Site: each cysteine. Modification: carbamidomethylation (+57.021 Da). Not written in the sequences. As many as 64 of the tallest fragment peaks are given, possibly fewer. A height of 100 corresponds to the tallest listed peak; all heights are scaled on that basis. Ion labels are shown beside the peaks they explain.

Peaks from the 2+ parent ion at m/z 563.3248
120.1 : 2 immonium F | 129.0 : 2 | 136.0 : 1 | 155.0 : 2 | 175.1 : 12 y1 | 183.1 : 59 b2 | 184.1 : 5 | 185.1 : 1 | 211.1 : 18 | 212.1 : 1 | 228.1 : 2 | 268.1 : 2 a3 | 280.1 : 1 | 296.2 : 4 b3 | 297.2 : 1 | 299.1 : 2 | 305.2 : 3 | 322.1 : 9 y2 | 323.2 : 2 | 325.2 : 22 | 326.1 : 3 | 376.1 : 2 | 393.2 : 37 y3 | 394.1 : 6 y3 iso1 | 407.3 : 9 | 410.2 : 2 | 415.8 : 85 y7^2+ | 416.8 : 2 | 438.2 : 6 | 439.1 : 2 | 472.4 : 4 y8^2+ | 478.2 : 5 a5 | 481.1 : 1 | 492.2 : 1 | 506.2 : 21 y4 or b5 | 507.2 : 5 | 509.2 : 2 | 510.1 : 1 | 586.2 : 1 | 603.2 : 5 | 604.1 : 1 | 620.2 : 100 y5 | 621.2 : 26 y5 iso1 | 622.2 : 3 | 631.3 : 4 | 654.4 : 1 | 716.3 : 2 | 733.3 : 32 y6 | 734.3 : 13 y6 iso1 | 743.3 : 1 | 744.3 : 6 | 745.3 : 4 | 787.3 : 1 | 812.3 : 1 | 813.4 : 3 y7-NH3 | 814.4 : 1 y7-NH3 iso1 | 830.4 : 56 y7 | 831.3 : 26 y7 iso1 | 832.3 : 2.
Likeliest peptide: [Gln->pyro-Glu]-QALPINLAFR
Probability correct: 99%
Could also be: none close
Mods: cyclisation to pyroglutamate on the N-terminus; Formula: C53H84N14O13; Mass error: +0.7 ppm; Share of listed intensity explained: 79%; Cleavages seen: 7 of 9; Source protein: Interleukin enhancer-binding factor 2 homolog (CG5641, Q9VG73); Location: 267-276; Species: Drosophila melanogaster; Residues the ladder does not order: Q1-A2, N6-L7

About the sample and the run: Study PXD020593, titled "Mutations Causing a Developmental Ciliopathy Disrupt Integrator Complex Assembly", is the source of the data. Species listed for the study: Drosophila melanogaster and Homo sapiens. For digestion, trypsin was used. For these measurements the instrument was Orbitrap Fusion. MS2 resolution: low (0.5 m/z tolerance).